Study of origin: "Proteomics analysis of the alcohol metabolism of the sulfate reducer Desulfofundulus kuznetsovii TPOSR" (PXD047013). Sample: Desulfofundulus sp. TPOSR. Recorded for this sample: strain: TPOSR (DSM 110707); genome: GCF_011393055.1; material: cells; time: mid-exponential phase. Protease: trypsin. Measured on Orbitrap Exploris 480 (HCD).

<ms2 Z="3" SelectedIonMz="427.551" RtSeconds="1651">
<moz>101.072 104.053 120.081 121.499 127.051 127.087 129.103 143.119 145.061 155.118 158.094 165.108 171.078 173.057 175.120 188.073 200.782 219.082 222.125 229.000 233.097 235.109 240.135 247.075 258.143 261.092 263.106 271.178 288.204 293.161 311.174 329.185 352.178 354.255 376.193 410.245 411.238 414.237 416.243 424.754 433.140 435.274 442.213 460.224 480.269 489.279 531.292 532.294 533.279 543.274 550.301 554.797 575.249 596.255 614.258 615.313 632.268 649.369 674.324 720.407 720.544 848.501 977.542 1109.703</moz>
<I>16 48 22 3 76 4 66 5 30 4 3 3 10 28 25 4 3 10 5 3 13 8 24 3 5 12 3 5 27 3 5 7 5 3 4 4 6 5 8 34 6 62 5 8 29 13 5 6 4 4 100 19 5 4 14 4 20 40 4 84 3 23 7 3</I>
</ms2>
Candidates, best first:
* GDMEKAVDFLR (99%)
Modifications: none
Bond coverage: 9 of 10
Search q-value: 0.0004
Peptide ends: one end was not made by the enzyme
Peak assignments: y1 175.12, y2 288.20, y3 435.27, y4 550.30, y5 649.37, y6 720.41, y7 848.50, y7++ 424.75, y8 977.54, y8++ 489.28, y9++ 554.80, b2 173.06, b4 433.14, b6 632.27, y1-NH3 158.09, y2-NH3 271.18, y4-H2O 532.29, y4-NH3 533.28, y7-NH3++ 416.24, y8-H2O++ 480.27, b6-H2O 614.26, a2 145.06, internal-DM-CO 219.08, internal-ME-CO 233.10, internal-EK-H2O 240.14, internal-DM 247.08, internal-EK 258.14, internal-ME 261.09, internal-EKA-H2O 311.17, internal-EKA 329.19, internal-KAVD 414.24, internal-MEKA 460.22, Imm-M 104.05, Imm-F 120.08